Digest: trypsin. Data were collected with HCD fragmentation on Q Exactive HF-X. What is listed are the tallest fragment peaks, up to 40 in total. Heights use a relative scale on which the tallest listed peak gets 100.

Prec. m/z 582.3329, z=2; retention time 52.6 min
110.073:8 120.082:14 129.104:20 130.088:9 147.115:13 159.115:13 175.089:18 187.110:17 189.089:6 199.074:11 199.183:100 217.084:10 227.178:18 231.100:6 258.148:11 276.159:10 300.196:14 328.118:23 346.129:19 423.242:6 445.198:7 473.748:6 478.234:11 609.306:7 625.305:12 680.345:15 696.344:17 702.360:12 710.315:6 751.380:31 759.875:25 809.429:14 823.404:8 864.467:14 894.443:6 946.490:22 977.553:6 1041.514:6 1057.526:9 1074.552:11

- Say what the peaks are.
  423.242 is y3+ +TFR; 609.306 is y5+ +AD; 680.345 is y6+ +A; 751.380 is y7+ +A; 864.467 is y8+ +L; 977.553 is y9+ +L; 187.110 is b2+ +SV; 300.196 is b3+ +L; 159.115 is a2+; 120.082 is immonium F

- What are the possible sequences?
  SVLLAAADTFR (confident)

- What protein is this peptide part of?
  Signal recognition particle receptor FtsY (ftsY, A0AB35FYC7, Leuconostoc gelidum), residues 213 to 223; number of other genes with the same peptide: 1.

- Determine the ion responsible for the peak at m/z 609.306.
  The m/z 609.306 peak is y5+, meaning the last 5 residues (ADTFR), charge 1+.

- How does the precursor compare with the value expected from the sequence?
  The calculated m/z is 582.3246, so the error is +14.3 ppm.